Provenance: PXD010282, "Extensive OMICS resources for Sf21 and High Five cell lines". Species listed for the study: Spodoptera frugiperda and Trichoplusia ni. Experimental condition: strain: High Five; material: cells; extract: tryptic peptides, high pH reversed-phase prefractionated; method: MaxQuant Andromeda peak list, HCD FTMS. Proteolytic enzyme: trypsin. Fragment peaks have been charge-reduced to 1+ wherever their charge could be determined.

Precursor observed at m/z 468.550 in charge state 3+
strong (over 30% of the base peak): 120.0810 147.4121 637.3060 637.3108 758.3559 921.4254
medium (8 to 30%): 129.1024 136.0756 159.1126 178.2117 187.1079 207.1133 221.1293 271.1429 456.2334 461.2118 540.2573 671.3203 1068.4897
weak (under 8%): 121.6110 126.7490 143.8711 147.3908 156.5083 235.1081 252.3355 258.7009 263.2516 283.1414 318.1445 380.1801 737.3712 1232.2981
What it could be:
1) FSTFYSSQHSGR, probability 99%
Modified residues: none
Chemical formula: C62H86N18O20
Theoretical neutral mass: 1402.6266 Da
Bond coverage: 6 of 11
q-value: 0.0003
From protein: Cullin-1 (LOC113504289, A0A7E5WNK8)
Protein's organism: Trichoplusia ni
Measured neutral mass: 1402.628 Da
Identified fragments: 456.2334 [y4]; 671.3203 [y6]; 758.3559 [y7]; 921.4254 [y8]; 461.2118 [y8²⁺]; 1068.4897 [y9]; 235.1081 [b2]; 318.1445 [b3-H2O]; 207.1133 [a2]; 120.0810 [immonium F]; 136.0756 [immonium Y]